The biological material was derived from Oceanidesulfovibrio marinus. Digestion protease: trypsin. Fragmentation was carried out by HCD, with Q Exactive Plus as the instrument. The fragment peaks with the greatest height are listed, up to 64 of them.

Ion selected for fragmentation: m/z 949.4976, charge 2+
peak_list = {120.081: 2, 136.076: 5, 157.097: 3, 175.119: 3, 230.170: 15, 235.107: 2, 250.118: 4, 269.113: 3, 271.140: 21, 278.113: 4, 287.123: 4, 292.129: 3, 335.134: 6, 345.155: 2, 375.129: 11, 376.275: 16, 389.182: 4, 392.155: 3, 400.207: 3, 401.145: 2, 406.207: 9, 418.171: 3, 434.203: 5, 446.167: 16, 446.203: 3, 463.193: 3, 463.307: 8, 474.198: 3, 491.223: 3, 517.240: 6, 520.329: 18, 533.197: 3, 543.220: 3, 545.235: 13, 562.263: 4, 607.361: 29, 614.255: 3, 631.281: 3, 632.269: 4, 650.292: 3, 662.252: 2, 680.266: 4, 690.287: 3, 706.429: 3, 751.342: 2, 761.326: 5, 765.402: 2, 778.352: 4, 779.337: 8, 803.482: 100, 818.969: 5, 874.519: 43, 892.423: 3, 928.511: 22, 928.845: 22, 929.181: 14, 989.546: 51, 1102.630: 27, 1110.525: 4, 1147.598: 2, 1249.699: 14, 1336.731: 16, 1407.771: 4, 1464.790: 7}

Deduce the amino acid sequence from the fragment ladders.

The neutral mass of the precursor (m/z 949.4976, 2+) is 1896.981 Da.

Reading the y ions from the C-terminus, with water plus a proton (19.018) as the start:
y1 376.275: +357.257 = K(+229.16)
y2 463.307: +87.032 = S
y3 520.329: +57.022 = G
y4 607.361: +87.032 = S
y5 706.429: +99.068 = V
y6 803.482: +97.053 = P
y7 874.519: +71.037 = A
y8 989.546: +115.027 = D
y9 1102.630: +113.084 = L/I
y10 1249.699: +147.069 = F
y11 1336.731: +87.032 = S
y12 1407.771: +71.040 = A
y13 1464.790: +57.019 = G
Spacing between the final y ion and MH+: 433.20 = residues left unassigned

b-ion series, N-terminus onward, starting at 1.007 (a proton):
b(n) 157.097: +156.090 = a mass that would fit R, or G + V
b(n) 271.140: +114.043 = N
b(n) 434.203: +163.063 = Y
b(n) 491.223: +57.020 = G
b(n) 562.263: +71.040 = A

Combined: {156.090}NYGASFLDAPVSGSK(+229.16). These steps give only the mass of each gap. L stands for leucine or isoleucine, which have the same mass.

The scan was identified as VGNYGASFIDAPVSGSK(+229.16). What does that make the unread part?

VG accounts for the 156.090 gap (calc. 156.090).
Whole peptide: calculated 1896.978 Da, measured 1896.981.

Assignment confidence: very strong, 99%
Identified fragments: immonium F = 120.08, immonium Y = 136.08, b2 = 157.10, whole tag = 230.17, internal SF = 235.11, internal NY-CO = 250.12, b3 = 271.14, internal NY = 278.11, internal YGA = 292.13, internal GNY = 335.13, y1 = 376.28, internal GNYG = 392.16, a4 = 406.21, b4 = 434.20, y2 = 463.31, b5-NH3 = 474.20, b5 = 491.22, y3 = 520.33, b6-NH3 = 545.24, b6 = 562.26, y4 = 607.36, b7-H2O = 631.28, b7-NH3 = 632.27, y5 = 706.43, b8-H2O = 778.35, b8-NH3 = 779.34, y6 = 803.48, y7 = 874.52, b9-NH3 = 892.42, y8 = 989.55, y9 = 1102.63, y10 = 1249.70, y11 = 1336.73, y12 = 1407.77, y13 = 1464.79